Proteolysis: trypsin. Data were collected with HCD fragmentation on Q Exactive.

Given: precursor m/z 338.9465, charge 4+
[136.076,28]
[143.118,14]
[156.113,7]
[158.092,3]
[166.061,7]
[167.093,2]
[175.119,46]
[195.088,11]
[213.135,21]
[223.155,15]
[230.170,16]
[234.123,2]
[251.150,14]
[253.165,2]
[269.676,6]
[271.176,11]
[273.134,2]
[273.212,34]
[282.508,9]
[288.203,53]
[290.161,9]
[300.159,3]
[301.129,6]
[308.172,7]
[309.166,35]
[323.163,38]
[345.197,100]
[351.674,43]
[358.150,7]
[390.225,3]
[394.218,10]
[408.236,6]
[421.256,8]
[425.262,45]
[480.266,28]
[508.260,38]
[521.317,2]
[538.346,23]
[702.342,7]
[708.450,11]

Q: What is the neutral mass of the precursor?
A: Subtract 1.00728 from the m/z and multiply the result by 4: 1351.757 Da.

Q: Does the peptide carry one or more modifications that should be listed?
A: Yes. To report: a TMT 6/10/11-plex tag on the N-terminus.

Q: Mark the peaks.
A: b1 345.197, y2 288.203, y1 175.119, y3 425.262, b4^2+ 351.674, b2 508.260, b3^2+ 323.163, imm(Y) 136.076, a2 480.266, y4 538.346, y3^2+ 213.135, intact tag 230.170, internal IH-28 223.155, internal IH 251.150, y6 708.450, y2-17 271.176, internal HG 195.088, y7^3+ 282.508, internal HGLI 421.256, internal HGL 308.172, b4 702.342, internal YHG 358.150, internal YH 301.129, y3-17 408.236, y4^2+ 269.676, y1-17 158.092, internal YH-28 273.134, y4-17 521.317, internal HG-28 167.093

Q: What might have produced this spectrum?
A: [+229.1629]-DYHGLIHIR, probability 99%

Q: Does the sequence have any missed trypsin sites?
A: No site was missed.

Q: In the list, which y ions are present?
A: y1, y2, y3, y4, y6 and y7.